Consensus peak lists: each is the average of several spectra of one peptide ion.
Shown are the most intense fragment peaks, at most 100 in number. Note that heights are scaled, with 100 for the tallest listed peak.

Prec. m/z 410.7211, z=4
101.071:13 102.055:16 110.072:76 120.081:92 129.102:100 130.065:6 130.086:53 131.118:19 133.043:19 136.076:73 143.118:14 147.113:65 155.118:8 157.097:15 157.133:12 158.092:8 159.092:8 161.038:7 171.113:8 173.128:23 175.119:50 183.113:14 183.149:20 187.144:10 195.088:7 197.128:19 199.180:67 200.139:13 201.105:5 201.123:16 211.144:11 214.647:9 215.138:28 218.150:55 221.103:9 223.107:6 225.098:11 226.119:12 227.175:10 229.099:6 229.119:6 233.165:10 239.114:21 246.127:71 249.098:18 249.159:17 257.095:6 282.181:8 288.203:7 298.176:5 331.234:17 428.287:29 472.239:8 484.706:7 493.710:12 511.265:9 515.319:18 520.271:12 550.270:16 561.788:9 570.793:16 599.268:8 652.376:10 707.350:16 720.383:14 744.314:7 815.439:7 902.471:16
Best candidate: IIC[Carbamidomethyl]ITHSYHSPIAK [0.99]
PTMs: carbamidomethylation on C3
Elemental formula: C74H118N20O20S
Calculated monoisotopic mass: 1638.8552 Da
Intensity explained: 63%
Source protein: HTH-type transcriptional regulator RpiR (rpiR, P0ACS7)
Protein positions: 218-231
Residues whose order the peaks leave open: C3-I4
Assignments:
mz,ion
147.113,y1
218.150,y2
331.234,y3
428.287,y4
214.647,y4++
515.319,y5
652.376,y6
815.439,y7
902.471,y8
520.271,y9++
570.793,y10++
707.350,y12++
227.175,b2
129.102,y1-H2O
130.086,y1-NH3
200.139,y2-H2O
201.123,y2-NH3
249.159,y5-H2O++
511.265,y9-H2O++
561.788,y10-H2O++
720.383,b6-H2O
199.180,a2
183.149,internal PI-CO
187.144,internal IT-CO
197.128,internal IT-H2O
211.144,internal PI
215.138,internal IT
221.103,internal TH-H2O
225.098,internal HS
239.114,internal TH
282.181,internal PIA
298.176,internal SPI
110.072,immonium H
133.043,immonium C(cam)
136.076,immonium Y

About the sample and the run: Material from Escherichia coli was analysed. Method used for fragmentation: HCD.